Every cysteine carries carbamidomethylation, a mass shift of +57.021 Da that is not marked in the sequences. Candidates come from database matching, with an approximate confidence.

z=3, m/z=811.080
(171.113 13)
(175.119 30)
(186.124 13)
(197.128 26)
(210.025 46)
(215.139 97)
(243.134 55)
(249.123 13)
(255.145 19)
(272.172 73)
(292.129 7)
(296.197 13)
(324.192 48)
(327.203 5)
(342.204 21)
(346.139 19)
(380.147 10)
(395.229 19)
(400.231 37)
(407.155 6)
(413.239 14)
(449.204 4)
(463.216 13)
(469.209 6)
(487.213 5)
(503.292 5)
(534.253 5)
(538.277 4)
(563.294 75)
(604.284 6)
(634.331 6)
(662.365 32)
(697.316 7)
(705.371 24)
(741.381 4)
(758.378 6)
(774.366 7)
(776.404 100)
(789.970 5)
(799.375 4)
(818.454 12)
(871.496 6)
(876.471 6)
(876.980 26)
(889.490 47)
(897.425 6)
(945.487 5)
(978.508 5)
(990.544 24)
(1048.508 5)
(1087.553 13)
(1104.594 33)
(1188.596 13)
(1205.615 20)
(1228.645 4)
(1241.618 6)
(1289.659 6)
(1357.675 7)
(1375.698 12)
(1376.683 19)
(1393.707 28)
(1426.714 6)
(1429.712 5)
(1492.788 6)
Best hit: EIVAYDTFVSTTNTLNVYQPR, 0.99
Modifications: none
Calculated monoisotopic mass: 2430.2067 Da
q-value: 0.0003
From protein: Uncharacterized protein (LOC106570873, A0ABM3CXL7)
Residues: 199-219
Residues whose order the peaks leave open: E1-I2, Y5-F8, S10-T11
What each peak is:
(171.113 13) = internal VA
(175.119 30) = y1
(186.124 13) = unknown
(197.128 26) = unknown
(210.025 46) = unknown
(215.139 97) = a2
(243.134 55) = b2
(249.123 13) = internal TF
(255.145 19) = y2-NH3
(272.172 73) = y2
(292.129 7) = internal YQ
(296.197 13) = unknown
(324.192 48) = b3-H2O
(327.203 5) = internal LNV
(342.204 21) = b3
(346.139 19) = unknown
(380.147 10) = internal YDT
(395.229 19) = b4-H2O
(400.231 37) = y3
(407.155 6) = unknown
(413.239 14) = b4
(449.204 4) = internal VAYD
(463.216 13) = internal DTFV
(469.209 6) = unknown
(487.213 5) = unknown
(503.292 5) = unknown
(534.253 5) = unknown
(538.277 4) = unknown
(563.294 75) = y4
(604.284 6) = unknown
(634.331 6) = unknown
(662.365 32) = y5
(697.316 7) = unknown
(705.371 24) = unknown
(741.381 4) = unknown
(758.378 6) = unknown
(774.366 7) = b7-H2O
(776.404 100) = y6
(789.970 5) = unknown
(799.375 4) = unknown
(818.454 12) = unknown
(871.496 6) = unknown
(876.471 6) = unknown
(876.980 26) = unknown
(889.490 47) = y7
(897.425 6) = unknown
(945.487 5) = unknown
(978.508 5) = unknown
(990.544 24) = y8
(1048.508 5) = unknown
(1087.553 13) = y9-NH3
(1104.594 33) = y9
(1188.596 13) = y10-NH3
(1205.615 20) = y10
(1228.645 4) = unknown
(1241.618 6) = unknown
(1289.659 6) = y11-NH3
(1357.675 7) = unknown
(1375.698 12) = y12-H2O
(1376.683 19) = y12-NH3
(1393.707 28) = y12
(1426.714 6) = unknown
(1429.712 5) = unknown
(1492.788 6) = y13

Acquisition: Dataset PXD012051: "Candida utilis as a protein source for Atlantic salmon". Species: Salmo salar. The sample: material: blood plasma. Proteins were cut into peptides with trypsin. MS/MS acquired on Q Exactive.